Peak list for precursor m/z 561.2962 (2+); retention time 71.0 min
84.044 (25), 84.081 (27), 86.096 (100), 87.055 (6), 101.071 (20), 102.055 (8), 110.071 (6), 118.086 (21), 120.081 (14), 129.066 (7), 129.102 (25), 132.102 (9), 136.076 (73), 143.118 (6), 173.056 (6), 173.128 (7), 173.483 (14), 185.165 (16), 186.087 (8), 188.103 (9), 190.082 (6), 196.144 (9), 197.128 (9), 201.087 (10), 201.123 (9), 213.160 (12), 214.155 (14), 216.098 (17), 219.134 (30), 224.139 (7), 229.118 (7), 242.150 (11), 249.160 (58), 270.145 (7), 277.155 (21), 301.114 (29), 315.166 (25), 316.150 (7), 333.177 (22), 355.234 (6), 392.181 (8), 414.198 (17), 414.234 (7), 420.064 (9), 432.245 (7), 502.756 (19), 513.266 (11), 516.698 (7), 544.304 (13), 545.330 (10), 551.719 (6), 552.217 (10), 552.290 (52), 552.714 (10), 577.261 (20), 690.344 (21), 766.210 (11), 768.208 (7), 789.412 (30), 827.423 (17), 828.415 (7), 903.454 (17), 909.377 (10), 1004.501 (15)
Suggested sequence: YIDGQLVNTV 0.99
Elemental formula: C50H80N12O17
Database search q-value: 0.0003
From protein: WD repeat and FYVE domain-containing protein 3 (WDFY3, Q8IZQ1)
Location: 1213-1222
Ion assignments: 118.09 = y1, 219.13 = y2, 333.18 = y3, 432.25 = y4, 545.33 = y5, 277.16 = b2, 392.18 = b3, 577.26 = b5, 690.34 = b6, 789.41 = b7, 903.45 = b8, 1004.50 = b9, 201.12 = y2-H2O, 315.17 = y3-H2O, 316.15 = y3-NH3, 414.23 = y4-H2O, 827.42 = y8-H2O, 828.42 = y8-NH3, 249.16 = a2, 552.29 = precursor-H2O 2+, 173.06 = int(DG), 185.17 = int(LV-CO), 186.09 = int(GQ), 188.10 = int(NT-CO), 213.16 = int(LV), 214.16 = int(QL-CO), 216.10 = int(NT), 229.12 = int(ID), 242.15 = int(QL), 301.11 = int(DGQ), 414.20 = int(IDGQ), 84.04 = immonium Q-NH3, 86.10 = immonium L/I, 87.06 = immonium N, 101.07 = immonium Q, 136.08 = immonium Y

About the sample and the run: Source organism: Homo sapiens. Experimental condition: run type: fraction series; strain: SK-N-MC expressing HLA-A*02:01; material: cells; health: Ewing sarcoma; treatment: interferon gamma; dose: 100 IU/mL; time: 24 h; extract: HLA class I peptides (bb7.2 immunoprecipitation); fraction: 9. Digestion enzyme: none used. Fragmentation was carried out by HCD, with Orbitrap Fusion as the instrument.